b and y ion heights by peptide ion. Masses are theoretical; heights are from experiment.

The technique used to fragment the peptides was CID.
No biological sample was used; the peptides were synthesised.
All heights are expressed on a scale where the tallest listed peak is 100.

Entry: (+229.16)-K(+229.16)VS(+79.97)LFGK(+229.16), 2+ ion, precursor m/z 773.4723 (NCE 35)
- 376.28 Th / 36 [y1]
- 430.73 Th / 3 [y5++]
- 433.30 Th / 38 [y2]
- 557.33 Th / 3 [b5++]
- 580.37 Th / 40 [y3]
- 585.84 Th / 89 [b6++]
- 587.43 Th / 78 [b1]
- 686.50 Th / 68 [b2]
- 693.45 Th / 100 [y4]
- 853.49 Th / 2 [b3]
- 860.45 Th / 22 [y5]
- 959.52 Th / 13 [y6]
- 966.58 Th / 6 [b4]
- 1113.65 Th / 20 [b5]
- 1170.67 Th / 26 [b6]

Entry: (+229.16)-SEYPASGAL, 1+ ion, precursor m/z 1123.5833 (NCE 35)
- 317.20 Th / 2 [b1]
- 418.23 Th / 11 [y5]
- 446.24 Th / 52 [b2]
- 515.28 Th / 13 [y6]
- 609.31 Th / 100 [b3]
- 678.35 Th / 9 [y7]
- 706.36 Th / 12 [b4]
- 777.40 Th / 36 [b5]
- 864.43 Th / 38 [b6]
- 921.45 Th / 39 [b7]
- 992.49 Th / 77 [b8]

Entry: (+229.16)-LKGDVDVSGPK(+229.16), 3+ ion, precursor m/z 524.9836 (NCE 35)
- 237.17 Th / 12 [y2++]
- 265.68 Th / 3 [y3++]
- 309.19 Th / 4 [y4++]
- 322.20 Th / 2 [b4++]
- 343.25 Th / 2 [b1]
- 358.73 Th / 7 [y5++]
- 371.74 Th / 9 [b5++]
- 376.28 Th / 29 [y1]
- 416.24 Th / 6 [y6++]
- 429.25 Th / 21 [b6++]
- 465.78 Th / 10 [y7++]
- 471.35 Th / 9 [b2]
- 473.33 Th / 88 [y2]
- 478.78 Th / 84 [b7++]
- 528.37 Th / 2 [b3]
- 530.35 Th / 34 [y3]
- 550.81 Th / 76 [b9++]
- 551.80 Th / 14 [y9++]
- 599.34 Th / 12 [b10++]
- 615.85 Th / 6 [y10++]
- 617.38 Th / 100 [y4]
- 643.40 Th / 13 [b4]
- 716.45 Th / 4 [y5]
- 742.47 Th / 6 [b5]
- 831.48 Th / 5 [y6]
- 857.49 Th / 5 [b6]
- 956.56 Th / 1 [b7]
- 1100.61 Th / 3 [b9]

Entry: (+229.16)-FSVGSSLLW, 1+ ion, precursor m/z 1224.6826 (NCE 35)
- 377.24 Th / 11 [b1]
- 464.27 Th / 21 [b2]
- 563.34 Th / 20 [b3]
- 620.36 Th / 12 [b4]
- 707.39 Th / 20 [b5]
- 794.42 Th / 45 [b6]
- 907.51 Th / 71 [b7]
- 1020.59 Th / 100 [b8]

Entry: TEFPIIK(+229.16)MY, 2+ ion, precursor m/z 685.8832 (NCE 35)
- 231.10 Th / 12 [b2]
- 313.12 Th / 4 [y2]
- 378.17 Th / 18 [b3]
- 392.24 Th / 1 [y4++]
- 448.78 Th / 1 [y5++]
- 475.22 Th / 11 [b4]
- 497.30 Th / 31 [y6++]
- 529.83 Th / 18 [b7++]
- 570.84 Th / 100 [y7++]
- 588.30 Th / 15 [b5]
- 595.35 Th / 56 [b8++]
- 635.36 Th / 1 [y8++]
- 670.38 Th / 26 [y3]
- 701.39 Th / 12 [b6]
- 783.46 Th / 14 [y4]
- 896.55 Th / 10 [y5]
- 993.60 Th / 44 [y6]
- 1058.64 Th / 8 [b7]
- 1140.67 Th / 6 [y7]

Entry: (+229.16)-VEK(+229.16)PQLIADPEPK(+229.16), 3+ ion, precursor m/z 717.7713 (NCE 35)
- 301.69 Th / 1 [y3++]
- 329.24 Th / 2 [b1]
- 350.22 Th / 1 [y4++]
- 376.28 Th / 3 [y1]
- 408.27 Th / 5 [b3++]
- 458.28 Th / 4 [b2]
- 473.33 Th / 38 [y2]
- 520.83 Th / 14 [b5++]
- 577.37 Th / 25 [b6++]
- 602.37 Th / 1 [y3]
- 620.36 Th / 7 [y9++]
- 633.91 Th / 42 [b7++]
- 669.43 Th / 23 [b8++]
- 699.42 Th / 92 [y4]
- 726.94 Th / 100 [b9++]
- 814.45 Th / 5 [y5]
- 815.54 Th / 5 [b3]
- 839.99 Th / 19 [b11++]
- 847.52 Th / 3 [y11++]
- 885.49 Th / 7 [y6]
- 912.04 Th / 2 [y12++]
- 912.59 Th / 1 [b4]
- 998.57 Th / 12 [y7]
- 1336.77 Th / 1 [y10]
- 1337.86 Th / 1 [b8]
- 1452.88 Th / 3 [b9]

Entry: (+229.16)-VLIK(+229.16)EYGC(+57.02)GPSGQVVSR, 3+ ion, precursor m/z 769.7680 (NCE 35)
- 230.65 Th / 1 [y4++]
- 262.15 Th / 4 [y2]
- 329.24 Th / 23 [b1]
- 361.22 Th / 5 [y3]
- 415.23 Th / 3 [y8++]
- 442.32 Th / 28 [b2]
- 443.74 Th / 7 [y9++]
- 456.84 Th / 26 [b4++]
- 460.29 Th / 6 [y4]
- 521.36 Th / 64 [b5++]
- 523.76 Th / 2 [y10++]
- 552.27 Th / 1 [y11++]
- 555.41 Th / 15 [b3]
- 602.89 Th / 64 [b6++]
- 631.40 Th / 34 [b7++]
- 633.80 Th / 2 [y12++]
- 645.37 Th / 10 [y6]
- 698.32 Th / 4 [y13++]
- 711.41 Th / 47 [b8++]
- 732.40 Th / 6 [y7]
- 739.93 Th / 44 [b9++]
- 788.45 Th / 1 [b10++]
- 829.45 Th / 25 [y8]
- 831.97 Th / 12 [b11++]
- 860.48 Th / 9 [b12++]
- 876.95 Th / 50 [y14++]
- 886.47 Th / 34 [y9]
- 912.66 Th / 4 [b4]
- 924.51 Th / 65 [b13++]
- 933.49 Th / 32 [y15++]
- 974.04 Th / 44 [b14++]
- 990.03 Th / 100 [y16++]
- 1023.58 Th / 19 [b15++]
- 1041.71 Th / 4 [b5]
- 1046.50 Th / 14 [y10]
- 1067.09 Th / 36 [b16++]
- 1103.53 Th / 34 [y11]
- 1204.77 Th / 3 [b6]
- 1261.79 Th / 4 [b7]
- 1266.59 Th / 20 [y12]
- 1395.63 Th / 8 [y13]
- 1478.84 Th / 2 [b9]

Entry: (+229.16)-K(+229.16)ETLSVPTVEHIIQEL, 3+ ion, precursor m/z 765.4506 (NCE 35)
- 358.74 Th / 5 [b2++]
- 389.20 Th / 5 [y3]
- 409.26 Th / 5 [b3++]
- 465.80 Th / 12 [b4++]
- 502.29 Th / 5 [y4]
- 509.32 Th / 33 [b5++]
- 558.86 Th / 65 [b6++]
- 587.43 Th / 5 [b1]
- 589.82 Th / 8 [y10++]
- 607.38 Th / 3 [b7++]
- 615.37 Th / 3 [y5]
- 657.91 Th / 18 [b8++]
- 707.44 Th / 23 [b9++]
- 716.47 Th / 25 [b2]
- 752.43 Th / 8 [y6]
- 771.96 Th / 100 [b10++]
- 789.94 Th / 5 [y14++]
- 817.52 Th / 3 [b3]
- 840.49 Th / 95 [b11++]
- 881.47 Th / 3 [y7]
- 897.03 Th / 88 [b12++]
- 930.60 Th / 5 [b4]
- 953.57 Th / 75 [b13++]
- 1017.63 Th / 12 [b5]
- 1116.70 Th / 20 [b6]
- 1178.64 Th / 18 [y10]
- 1542.91 Th / 3 [b10]

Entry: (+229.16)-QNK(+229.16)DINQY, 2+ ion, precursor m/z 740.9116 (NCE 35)
- 310.14 Th / 1 [y2]
- 358.23 Th / 6 [b1]
- 424.18 Th / 5 [y3]
- 472.27 Th / 6 [b2]
- 472.78 Th / 84 [b4++]
- 529.32 Th / 12 [b5++]
- 537.27 Th / 4 [y4]
- 586.35 Th / 47 [b6++]
- 650.37 Th / 100 [b7++]
- 829.53 Th / 3 [b3]
- 944.56 Th / 13 [b4]
- 1009.55 Th / 4 [y6]
- 1057.64 Th / 8 [b5]
- 1123.59 Th / 8 [y7]
- 1171.68 Th / 6 [b6]